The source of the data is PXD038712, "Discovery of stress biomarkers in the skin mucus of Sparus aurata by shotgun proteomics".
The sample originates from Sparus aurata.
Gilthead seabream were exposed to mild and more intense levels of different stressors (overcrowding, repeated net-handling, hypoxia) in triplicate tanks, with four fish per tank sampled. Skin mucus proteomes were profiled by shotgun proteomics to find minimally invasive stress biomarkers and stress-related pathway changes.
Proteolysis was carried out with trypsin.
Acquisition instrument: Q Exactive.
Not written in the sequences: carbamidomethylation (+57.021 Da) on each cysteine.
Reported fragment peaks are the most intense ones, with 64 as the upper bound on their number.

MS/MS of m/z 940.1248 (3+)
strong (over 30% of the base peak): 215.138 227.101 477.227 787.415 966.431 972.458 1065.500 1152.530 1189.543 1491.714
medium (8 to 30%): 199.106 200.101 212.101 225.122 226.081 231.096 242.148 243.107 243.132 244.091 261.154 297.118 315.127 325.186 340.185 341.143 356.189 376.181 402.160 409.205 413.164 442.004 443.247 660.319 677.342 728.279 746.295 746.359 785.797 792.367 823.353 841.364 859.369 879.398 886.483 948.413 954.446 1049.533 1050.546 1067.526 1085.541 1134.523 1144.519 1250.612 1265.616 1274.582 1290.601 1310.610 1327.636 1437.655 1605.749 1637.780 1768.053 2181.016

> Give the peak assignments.
y2 +NK = 261.154, y3 +D = 376.181, y4 +T = 477.227, y6 +SL = 677.342, y7 +D = 792.367, y8 +S = 879.398, y9 +S = 966.431, y10 +V = 1065.500, y11 +S = 1152.530, y12 +L = 1265.616, y14 +PE = 1491.714, y14^2+ = 746.359, y15 +N = 1605.749, b3 +EGQ = 315.127, b4 +S = 402.160, b7 +QDT = 746.295, b8 +L = 859.369, b9 +L = 972.458, b10 +L = 1085.541, b12 +QN = 1327.636, y6-NH3 = 660.319, y9-H2O = 948.413, y11-H2O = 1134.523, b3-H2O = 297.118, b7-H2O = 728.279, b8-H2O = 841.364, b9-H2O = 954.446, b10-H2O = 1067.526, b12-NH3 = 1310.610, internal PE-CO = 199.106, internal NP = 212.101, internal TL = 215.138, internal EL-H2O = 225.122, internal PE = 227.101, internal LQ = 242.148, internal QN = 243.107, internal EL = 243.132, internal QD = 244.091, internal PEL = 340.185, internal NPE = 341.143, internal LQN = 356.189, internal DTLL = 443.247

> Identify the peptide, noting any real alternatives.
EGQSQDTLLLQNPELSVSSDSLTDNK, 0.99